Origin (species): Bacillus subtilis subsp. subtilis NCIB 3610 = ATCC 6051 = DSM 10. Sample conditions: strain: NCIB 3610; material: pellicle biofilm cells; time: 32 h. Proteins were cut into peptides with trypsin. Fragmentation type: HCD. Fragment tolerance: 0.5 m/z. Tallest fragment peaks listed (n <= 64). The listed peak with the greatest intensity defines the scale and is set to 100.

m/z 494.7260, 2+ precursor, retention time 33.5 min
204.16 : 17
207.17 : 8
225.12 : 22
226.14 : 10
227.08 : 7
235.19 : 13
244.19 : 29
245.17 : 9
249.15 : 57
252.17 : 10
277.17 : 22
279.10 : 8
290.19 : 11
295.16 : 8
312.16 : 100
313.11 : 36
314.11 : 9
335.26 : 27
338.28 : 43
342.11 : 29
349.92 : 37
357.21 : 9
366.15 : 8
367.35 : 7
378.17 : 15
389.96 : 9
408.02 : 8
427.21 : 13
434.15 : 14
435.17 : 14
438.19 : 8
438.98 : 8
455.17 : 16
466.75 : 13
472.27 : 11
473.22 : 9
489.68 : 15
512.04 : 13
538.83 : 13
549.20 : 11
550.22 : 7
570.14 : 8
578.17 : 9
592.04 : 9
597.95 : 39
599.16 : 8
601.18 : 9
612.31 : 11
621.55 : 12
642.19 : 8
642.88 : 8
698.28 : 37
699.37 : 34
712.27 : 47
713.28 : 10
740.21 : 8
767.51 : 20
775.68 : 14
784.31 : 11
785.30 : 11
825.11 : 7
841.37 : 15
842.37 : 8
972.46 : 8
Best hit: FEYDVMGK 99%
Mods: none; Molecular formula: C45H65N9O14S; Calculated mass: 987.4372 Da; Explained intensity: 21%; Bonds covered: 6 of 7; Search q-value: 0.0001; Source protein: tRNA nuclease WapA (wapA, Q07833); Residues: 1699-1706; Taxon: Bacillus subtilis; Measured neutral mass: 987.437 Da
Interpreted peaks: 204.16 is y_2; 249.15 is a_2; 277.17 is b_2; 335.26 is y_3; 434.15 is y_4; 549.20 is y_5; 712.27 is y_6; 713.28 is y_6 M+1; 785.30 is b_6; 841.37 is y_7